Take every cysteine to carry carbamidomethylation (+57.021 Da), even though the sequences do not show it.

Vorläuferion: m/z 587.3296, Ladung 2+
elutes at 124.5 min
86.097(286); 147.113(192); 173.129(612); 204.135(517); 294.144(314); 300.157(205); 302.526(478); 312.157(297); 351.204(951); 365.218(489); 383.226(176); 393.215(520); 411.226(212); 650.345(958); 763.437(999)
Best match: [Gln->pyro-Glu]-QVTVLGEIFGK
Match probability: 0.99
Modifications: cyclisation to pyroglutamate on the N-terminus
Mass error: +0.4 ppm
Explained intensity: 76%
Bonds covered: 6 of 10
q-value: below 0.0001
Observed mass: 1172.645 Da
Residues the ladder does not order: Q1-T3, G6-I8
Peak assignments: y7 at 763.437, y6 at 650.345, y3 at 351.204, b4-H2O at 393.215, y2 at 204.135, b3-H2O at 294.144, b3 at 312.157, imm. L/I at 86.097, b4 at 411.226, int(LGE) at 300.157, y1 at 147.113

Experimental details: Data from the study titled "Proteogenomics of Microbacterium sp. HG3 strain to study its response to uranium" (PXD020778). The sample was prepared from Microbacterium sp. The study examines the proteome of Microbacterium sp. HG3 exposed to 10 µM uranyl nitrate compared with unexposed control cultures. Samples were taken 30 min, 4 h and 24 h after exposure, and spectra were searched against a protein database derived from the strain's complete genome. The sample: strain: HG3. Proteins were proteolysed with trypsin. The spectra were recorded on Q Exactive HF.